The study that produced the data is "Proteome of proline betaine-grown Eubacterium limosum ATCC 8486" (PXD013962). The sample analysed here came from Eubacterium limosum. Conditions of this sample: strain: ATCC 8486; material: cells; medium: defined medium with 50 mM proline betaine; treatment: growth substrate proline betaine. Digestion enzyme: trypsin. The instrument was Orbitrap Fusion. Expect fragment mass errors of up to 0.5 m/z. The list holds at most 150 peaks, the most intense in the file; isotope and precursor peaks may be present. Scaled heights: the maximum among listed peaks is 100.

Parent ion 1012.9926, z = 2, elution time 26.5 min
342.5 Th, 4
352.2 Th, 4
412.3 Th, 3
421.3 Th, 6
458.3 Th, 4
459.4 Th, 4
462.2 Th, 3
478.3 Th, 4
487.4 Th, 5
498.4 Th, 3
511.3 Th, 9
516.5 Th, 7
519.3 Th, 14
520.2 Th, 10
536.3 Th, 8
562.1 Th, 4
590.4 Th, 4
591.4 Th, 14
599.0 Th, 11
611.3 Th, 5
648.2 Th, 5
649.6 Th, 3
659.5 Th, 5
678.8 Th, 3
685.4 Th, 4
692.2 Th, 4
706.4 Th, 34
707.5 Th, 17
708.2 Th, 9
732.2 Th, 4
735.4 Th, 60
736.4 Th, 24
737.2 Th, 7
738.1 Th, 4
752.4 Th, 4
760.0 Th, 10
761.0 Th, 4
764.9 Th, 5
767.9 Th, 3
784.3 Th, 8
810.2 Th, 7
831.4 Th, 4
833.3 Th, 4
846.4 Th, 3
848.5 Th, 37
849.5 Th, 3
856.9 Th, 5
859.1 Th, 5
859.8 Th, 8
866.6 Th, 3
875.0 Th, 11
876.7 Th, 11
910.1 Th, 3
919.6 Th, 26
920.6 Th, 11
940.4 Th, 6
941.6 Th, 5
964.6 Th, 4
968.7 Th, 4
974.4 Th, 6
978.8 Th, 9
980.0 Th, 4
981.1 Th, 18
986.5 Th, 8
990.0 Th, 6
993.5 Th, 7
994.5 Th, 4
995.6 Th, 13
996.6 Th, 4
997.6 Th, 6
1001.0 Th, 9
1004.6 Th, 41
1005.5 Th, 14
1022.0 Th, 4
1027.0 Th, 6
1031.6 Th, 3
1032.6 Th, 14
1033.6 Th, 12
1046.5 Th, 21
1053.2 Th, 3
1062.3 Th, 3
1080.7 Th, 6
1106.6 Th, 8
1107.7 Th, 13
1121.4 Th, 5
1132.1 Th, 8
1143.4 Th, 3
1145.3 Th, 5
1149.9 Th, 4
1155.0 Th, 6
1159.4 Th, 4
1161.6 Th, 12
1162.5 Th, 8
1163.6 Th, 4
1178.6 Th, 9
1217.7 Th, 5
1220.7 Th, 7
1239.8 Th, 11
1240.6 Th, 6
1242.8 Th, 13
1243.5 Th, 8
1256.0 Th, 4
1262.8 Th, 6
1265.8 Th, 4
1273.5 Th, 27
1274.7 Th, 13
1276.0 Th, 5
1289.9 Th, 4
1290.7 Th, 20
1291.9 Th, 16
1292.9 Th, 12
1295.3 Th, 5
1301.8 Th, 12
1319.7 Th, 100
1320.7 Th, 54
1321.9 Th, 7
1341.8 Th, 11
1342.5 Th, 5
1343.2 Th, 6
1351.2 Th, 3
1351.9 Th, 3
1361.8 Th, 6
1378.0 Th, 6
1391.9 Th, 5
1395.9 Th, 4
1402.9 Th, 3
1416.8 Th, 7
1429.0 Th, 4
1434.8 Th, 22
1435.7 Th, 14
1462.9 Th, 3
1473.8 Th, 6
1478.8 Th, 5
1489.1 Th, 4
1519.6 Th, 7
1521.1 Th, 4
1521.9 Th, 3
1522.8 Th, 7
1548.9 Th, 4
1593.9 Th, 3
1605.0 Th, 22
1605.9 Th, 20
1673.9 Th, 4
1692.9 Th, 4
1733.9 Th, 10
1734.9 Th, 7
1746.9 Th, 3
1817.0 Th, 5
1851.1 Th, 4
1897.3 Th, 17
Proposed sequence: KYEGLDGTELAISESQER [0.99]
Chemical formula: C85H137N23O34; Share of listed intensity explained: 44%; Cleavages seen: 12 of 17; Order not fixed by the main ion series: K1-Y2, G7-T8, S13-E14, Q16-R18
Peak identities: 1319.7 (y12); 735.4 (y6); 1320.7 (y12 13C); 848.5 (y7); 706.4 (b6); 919.6 (y8); 736.4 (y6 13C); 1605.0 (y15); 1434.8 (y13); 1605.9 (y15 13C); 1290.7 (b12); 707.5 (b6 13C); 1291.9 (b12 13C); 1435.7 (y13 13C); 519.3 (y4); 591.4 (b5); 1032.6 (y9); 1301.8 (y12-H2O); 1161.6 (y10); 920.6 (y8 13C); 1733.9 (y16); 1162.5 (y10 13C); 1106.6 (b10); 1416.8 (y13-H2O); 993.5 (b9); 1734.9 (y16 13C); 421.3 (b3); 1478.8 (a14); 994.5 (b9 13C); 478.3 (b4); 846.4 (b8-H2O); 849.5 (y7 13C); 1593.9 (b15)